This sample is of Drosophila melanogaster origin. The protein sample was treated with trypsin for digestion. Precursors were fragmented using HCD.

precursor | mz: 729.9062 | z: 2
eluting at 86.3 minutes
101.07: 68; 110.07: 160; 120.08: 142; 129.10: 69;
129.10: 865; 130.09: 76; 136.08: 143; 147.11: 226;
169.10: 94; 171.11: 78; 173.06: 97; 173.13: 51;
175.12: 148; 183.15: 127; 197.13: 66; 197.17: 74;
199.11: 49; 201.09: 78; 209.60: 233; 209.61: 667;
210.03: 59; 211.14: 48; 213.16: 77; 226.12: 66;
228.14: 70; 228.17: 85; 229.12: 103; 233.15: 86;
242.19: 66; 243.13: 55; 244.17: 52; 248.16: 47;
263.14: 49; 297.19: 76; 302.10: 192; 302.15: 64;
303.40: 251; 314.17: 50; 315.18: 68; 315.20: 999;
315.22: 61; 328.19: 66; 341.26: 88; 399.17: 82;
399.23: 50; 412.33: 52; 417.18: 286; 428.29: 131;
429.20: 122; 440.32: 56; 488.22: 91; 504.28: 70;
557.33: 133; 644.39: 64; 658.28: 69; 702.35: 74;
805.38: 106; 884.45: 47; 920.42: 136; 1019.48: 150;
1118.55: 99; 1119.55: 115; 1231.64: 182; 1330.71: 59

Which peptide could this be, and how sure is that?
1. KVIVVDWDANATK, near certain, 99%

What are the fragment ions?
{"129.10": "y1-H2O", "130.09": "y1-NH3", "147.11": "y1", "211.14": "b2-NH3", "228.17": "b2", "248.16": "y2", "341.26": "b3", "412.33": "a4", "440.32": "b4", "504.28": "y5", "805.38": "y7", "920.42": "y8", "1019.48": "y9", "1118.55": "y10", "1119.55": "y10 13C", "1231.64": "y11", "1330.71": "y12"}

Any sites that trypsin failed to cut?
The missed-cleavage count is 1, with no cut after K1.

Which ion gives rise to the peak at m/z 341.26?
m/z 341.26 corresponds to b3, i.e. the first 3 residues (KVI), charge 1+.

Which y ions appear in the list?
y1, y2, y5, y7, y8, y9, y10, y11 and y12.

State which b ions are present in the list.
b2, b3 and b4.